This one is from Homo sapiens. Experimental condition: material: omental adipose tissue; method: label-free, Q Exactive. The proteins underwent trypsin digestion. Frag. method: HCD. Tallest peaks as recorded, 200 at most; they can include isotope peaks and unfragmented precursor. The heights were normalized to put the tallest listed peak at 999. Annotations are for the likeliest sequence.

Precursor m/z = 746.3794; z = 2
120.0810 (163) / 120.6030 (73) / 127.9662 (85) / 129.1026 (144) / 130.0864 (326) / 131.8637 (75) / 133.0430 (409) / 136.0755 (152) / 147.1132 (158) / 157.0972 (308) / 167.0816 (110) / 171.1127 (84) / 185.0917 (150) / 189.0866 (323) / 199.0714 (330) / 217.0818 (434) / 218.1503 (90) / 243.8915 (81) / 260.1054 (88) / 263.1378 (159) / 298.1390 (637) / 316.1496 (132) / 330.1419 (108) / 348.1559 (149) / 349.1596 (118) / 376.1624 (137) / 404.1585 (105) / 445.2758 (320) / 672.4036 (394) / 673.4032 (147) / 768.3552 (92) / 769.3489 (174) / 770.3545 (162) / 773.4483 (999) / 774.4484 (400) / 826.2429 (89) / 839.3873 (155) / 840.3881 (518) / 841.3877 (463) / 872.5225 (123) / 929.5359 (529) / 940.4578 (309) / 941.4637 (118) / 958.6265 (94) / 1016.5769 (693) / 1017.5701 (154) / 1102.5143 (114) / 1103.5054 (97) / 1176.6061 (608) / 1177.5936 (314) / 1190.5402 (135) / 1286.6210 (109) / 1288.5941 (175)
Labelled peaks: y8 (773.4483), y11 (1016.5769), b3-H2O (298.1390), y12 (1176.6061), y10 (929.5359), b2 (217.0818), Imm-C(cam) (133.0430), y8 13C (774.4484), y7 (672.4036), b2-H2O (199.0714), y1-NH3 (130.0864), a2 (189.0866), y4 (445.2758), internal GV (157.0972), y1 (147.1132), y7 13C (673.4032), y1-H2O (129.1026), b3 (316.1496), y9 (872.5225), internal VC(+57.02)SG (404.1585), y2 (218.1503), internal VC(+57.02) (260.1054), internal AV (171.1127)
Leading candidate: N(+0.98)TVC(+57.02)SGVTGAVNLAK
Est. probability: 0.99
Modified residues: deamidation on N1 and carbamidomethylation on C4
Precursor error: +2.9 ppm
Observed mass: 1490.744 Da